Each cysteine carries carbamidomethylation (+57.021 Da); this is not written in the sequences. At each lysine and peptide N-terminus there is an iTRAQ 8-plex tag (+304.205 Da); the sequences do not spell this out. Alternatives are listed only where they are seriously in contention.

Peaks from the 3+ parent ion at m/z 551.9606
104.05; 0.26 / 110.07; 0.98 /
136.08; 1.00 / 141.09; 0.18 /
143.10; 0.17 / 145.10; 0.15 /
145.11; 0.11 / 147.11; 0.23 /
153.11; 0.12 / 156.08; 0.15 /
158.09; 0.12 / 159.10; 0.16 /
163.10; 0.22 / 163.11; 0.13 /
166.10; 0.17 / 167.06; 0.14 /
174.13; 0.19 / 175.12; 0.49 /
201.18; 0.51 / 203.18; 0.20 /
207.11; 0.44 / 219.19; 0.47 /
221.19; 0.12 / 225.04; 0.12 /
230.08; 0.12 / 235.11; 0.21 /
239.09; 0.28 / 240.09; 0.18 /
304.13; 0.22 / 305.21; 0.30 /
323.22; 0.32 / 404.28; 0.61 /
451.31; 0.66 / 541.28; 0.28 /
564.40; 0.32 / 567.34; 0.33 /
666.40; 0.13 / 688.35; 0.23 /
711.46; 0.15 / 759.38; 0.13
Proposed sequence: VYVNDAFGTAHR
Chance of being right: 99%
Other contenders: n/a
Monoisotopic mass: 1652.8578 Da | Bonds covered: 7 of 11 | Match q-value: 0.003 | From protein: Phosphoglycerate kinase (PCOR1329_LOCUS20722, A0ABN9RH77) | Position in protein: 161-172 | Precursor neutral mass: 1652.860 Da | Peptide ends: one end was not made by the enzyme | Order taken from the database: N4-D5, G8-H11
Identified fragments: y1+ = 175.12, y5+ = 541.28, y6+ = 688.35, y7+ = 759.38, b1+ = 404.28, b2+ = 567.34, b3+ = 666.40, y1-NH3+ = 158.09, immonium H = 110.07, immonium Y = 136.08

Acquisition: Organism: Prorocentrum donghaiense. Sample conditions: material: cells; medium: K medium in filtered seawater (30 psu); itraq mix: 19, 22, 25 and 28 °C, two biological replicates each. Peptides were produced with trypsin as the protease. MS instrument: Q Exactive | fragmentation: HCD.